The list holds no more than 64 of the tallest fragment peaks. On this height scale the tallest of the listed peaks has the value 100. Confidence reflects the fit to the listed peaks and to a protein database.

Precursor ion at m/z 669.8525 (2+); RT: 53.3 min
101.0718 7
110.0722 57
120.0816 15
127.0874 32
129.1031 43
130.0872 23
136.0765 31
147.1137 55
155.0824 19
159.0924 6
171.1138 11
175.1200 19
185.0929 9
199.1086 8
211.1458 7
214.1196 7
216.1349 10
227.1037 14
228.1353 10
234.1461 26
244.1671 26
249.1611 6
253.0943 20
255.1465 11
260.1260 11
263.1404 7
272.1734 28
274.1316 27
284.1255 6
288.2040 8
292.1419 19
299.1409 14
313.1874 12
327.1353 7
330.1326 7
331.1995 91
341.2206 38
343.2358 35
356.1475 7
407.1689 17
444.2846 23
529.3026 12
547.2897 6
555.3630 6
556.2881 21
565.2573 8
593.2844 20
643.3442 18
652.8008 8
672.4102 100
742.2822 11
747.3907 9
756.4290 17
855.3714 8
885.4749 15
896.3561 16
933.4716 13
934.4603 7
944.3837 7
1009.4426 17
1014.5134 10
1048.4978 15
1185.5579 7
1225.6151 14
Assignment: IGGPEELNGEPVK
Chance of being right: 99%
Other candidates: none
Modifications: none
Precursor error: +5.8 ppm
Share of listed intensity explained: 25%
Bond coverage: 10 of 12
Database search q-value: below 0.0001
Order not shown by the fragments: G9-E10, P11-V12
Explained peaks: 129.1031 is y(1)-H2O | 130.0872 is y(1)-NH3 | 147.1137 is y(1) | 171.1138 is b(2) | 228.1353 is b(3) | 284.1255 is int GPE | 343.2358 is y(3) | 356.1475 is int PEE | 529.3026 is y(5) | 556.2881 is y(10)++ | 643.3442 is y(6) | 756.4290 is y(7) | 885.4749 is y(8) | 1014.5134 is y(9) | 1225.6151 is y(12)
Likely interfering peptide: GPHDWSTDLPSK [z=2] - 155.0824 is b(2) | 234.1461 is y(2) | 292.1419 is b(3) | 331.1995 is y(3) | 407.1689 is b(4) | 444.2846 is y(4) | 747.3907 is y(7) | 896.3561 is b(8) | 933.4716 is y(8) | 1009.4426 is b(9) | 1048.4978 is y(9) | 1185.5579 is y(10)

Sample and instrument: Material from Candida albicans was analysed. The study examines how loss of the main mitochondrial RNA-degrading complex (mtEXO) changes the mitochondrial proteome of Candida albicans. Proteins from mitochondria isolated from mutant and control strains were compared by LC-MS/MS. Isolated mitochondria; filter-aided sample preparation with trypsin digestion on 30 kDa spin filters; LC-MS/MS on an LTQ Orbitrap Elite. Conditions of this sample: material: isolated mitochondria; extract: FASP trypsin digest. Cleavage enzyme: trypsin. Peptides were fragmented with HCD and the spectra were recorded on LTQ Orbitrap Elite.